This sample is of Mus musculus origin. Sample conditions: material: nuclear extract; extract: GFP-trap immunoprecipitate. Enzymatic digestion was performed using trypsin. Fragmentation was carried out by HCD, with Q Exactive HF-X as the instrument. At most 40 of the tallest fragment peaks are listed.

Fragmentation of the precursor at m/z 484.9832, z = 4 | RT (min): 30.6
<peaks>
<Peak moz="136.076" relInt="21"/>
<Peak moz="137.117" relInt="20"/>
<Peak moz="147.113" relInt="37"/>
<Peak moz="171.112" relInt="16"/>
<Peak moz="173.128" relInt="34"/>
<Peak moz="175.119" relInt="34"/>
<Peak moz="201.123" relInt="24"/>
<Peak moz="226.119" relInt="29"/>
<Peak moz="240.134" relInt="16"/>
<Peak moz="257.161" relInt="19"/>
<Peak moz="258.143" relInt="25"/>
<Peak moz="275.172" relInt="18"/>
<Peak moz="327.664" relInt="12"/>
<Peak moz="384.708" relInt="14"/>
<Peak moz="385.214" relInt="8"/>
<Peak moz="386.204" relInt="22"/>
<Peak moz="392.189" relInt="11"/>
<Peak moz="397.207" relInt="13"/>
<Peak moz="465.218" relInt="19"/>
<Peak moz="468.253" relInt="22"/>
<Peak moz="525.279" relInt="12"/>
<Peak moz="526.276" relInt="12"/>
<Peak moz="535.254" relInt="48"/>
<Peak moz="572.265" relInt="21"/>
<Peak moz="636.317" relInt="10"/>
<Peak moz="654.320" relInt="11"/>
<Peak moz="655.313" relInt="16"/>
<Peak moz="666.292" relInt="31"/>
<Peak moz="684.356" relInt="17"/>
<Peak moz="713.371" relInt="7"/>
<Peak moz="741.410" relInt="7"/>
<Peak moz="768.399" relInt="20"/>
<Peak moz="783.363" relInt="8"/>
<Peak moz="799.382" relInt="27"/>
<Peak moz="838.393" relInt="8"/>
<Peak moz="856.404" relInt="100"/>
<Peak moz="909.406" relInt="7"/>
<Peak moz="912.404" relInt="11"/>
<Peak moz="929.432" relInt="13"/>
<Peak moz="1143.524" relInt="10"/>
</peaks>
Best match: KRQEEEEVDKMMEQK
Confidence in the match: 99%
Elemental formula: C78H133N23O30S2
Mass error: +0.4 ppm
Backbone bonds with an ion: 7 of 14
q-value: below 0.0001
Order not shown by the fragments: K1-E7, M12-E13
Fragment matches: y1 = 147.113, y2-18 = 257.161, y2-17 = 258.143, y2 = 275.172, b5-17^2 = 327.664, y3-18 = 386.204, b6-17^2 = 392.189, b7^2 = 465.218, b4-17 = 525.279, y4 = 535.254, b9^2 = 572.265, b10^2 = 636.317, b5-17 = 654.320, y5 = 666.292, b6-17 = 783.363, y7 = 909.406, b7-17 = 912.404, b7 = 929.432, b9 = 1143.524